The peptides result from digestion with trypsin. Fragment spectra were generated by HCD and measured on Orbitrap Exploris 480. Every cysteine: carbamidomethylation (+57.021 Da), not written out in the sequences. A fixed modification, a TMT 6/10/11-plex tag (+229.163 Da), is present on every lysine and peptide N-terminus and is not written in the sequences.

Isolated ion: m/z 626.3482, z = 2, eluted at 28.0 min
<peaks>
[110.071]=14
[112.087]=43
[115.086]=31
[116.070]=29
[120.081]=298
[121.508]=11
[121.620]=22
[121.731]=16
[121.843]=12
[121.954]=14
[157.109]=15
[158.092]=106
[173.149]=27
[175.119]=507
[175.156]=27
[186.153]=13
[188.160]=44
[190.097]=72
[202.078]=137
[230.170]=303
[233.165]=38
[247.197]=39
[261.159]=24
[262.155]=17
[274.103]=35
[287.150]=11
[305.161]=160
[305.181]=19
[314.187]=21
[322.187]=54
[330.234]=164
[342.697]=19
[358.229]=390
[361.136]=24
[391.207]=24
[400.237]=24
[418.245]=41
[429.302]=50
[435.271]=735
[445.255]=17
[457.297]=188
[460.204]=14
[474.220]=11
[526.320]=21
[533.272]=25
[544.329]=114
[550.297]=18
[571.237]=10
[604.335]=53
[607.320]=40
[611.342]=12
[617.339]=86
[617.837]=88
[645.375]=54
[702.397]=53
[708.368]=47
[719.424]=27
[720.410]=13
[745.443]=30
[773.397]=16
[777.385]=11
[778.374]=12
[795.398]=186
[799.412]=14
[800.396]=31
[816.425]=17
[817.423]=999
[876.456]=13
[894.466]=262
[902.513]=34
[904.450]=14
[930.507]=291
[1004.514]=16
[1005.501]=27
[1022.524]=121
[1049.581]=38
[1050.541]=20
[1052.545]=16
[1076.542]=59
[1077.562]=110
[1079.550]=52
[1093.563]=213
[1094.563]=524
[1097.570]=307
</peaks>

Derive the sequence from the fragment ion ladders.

The precursor sits at m/z 626.3482 with charge 2+, so the neutral mass is 1250.682 Da.

y ladder, read from the C-terminal end, beginning with water plus a proton (19.018):
y1 175.119: +156.101 = R
y2 322.187: +147.068 = F
y3 435.271: +113.084 = L/I
y4 550.297: +115.026 = D
y5 607.320: +57.023 = G
y6 708.368: +101.048 = T
y7 795.398: +87.030 = S
y8 894.466: +99.068 = V
Gap from the last y ion to MH+: 357.22 = Q with the terminal +229.16

b series from the N-terminal end, starting value H+ (1.007):
b1 358.229: +357.222 = Q with the terminal +229.16
b2 457.297: +99.068 = V
b3 544.329: +87.032 = S
b4 645.375: +101.046 = T
b5 702.397: +57.022 = G
b6 817.423: +115.026 = D
b7 930.507: +113.084 = L/I
Last b -> MH+ - H2O (whole peptide): 303.17 = a gap that fits F + R (order open)

The assignment is QVSTGDLFR, and calculation gives its mass as 1250.682 Da. The mass differences alone cannot distinguish L from I.

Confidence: firm
Annotation: 112.087 -> imm R-NH3 | 120.081 -> imm F | 157.109 -> y(1)-H2O | 158.092 -> y(1)-NH3 | 175.119 -> y(1) | 230.170 -> cleaved tag | 233.165 -> internal LF-CO | 261.159 -> internal LF | 274.103 -> internal TGD | 305.161 -> y(2)-NH3 | 322.187 -> y(2) | 330.234 -> a(1) | 358.229 -> b(1) | 361.136 -> internal STGD | 418.245 -> y(3)-NH3 | 429.302 -> a(2) | 435.271 -> y(3) | 457.297 -> b(2) | 526.320 -> b(3)-H2O | 533.272 -> y(4)-NH3 | 544.329 -> b(3) | 550.297 -> y(4) | 607.320 -> y(5) | 617.339 -> prec-H2O(2+) | 617.837 -> prec-NH3(2+) | 645.375 -> b(4) | 702.397 -> b(5) | 708.368 -> y(6) | 777.385 -> y(7)-H2O | 778.374 -> y(7)-NH3 | 795.398 -> y(7) | 799.412 -> b(6)-H2O | 800.396 -> b(6)-NH3 | 817.423 -> b(6) | 876.456 -> y(8)-H2O | 894.466 -> y(8) | 902.513 -> a(7) | 930.507 -> b(7)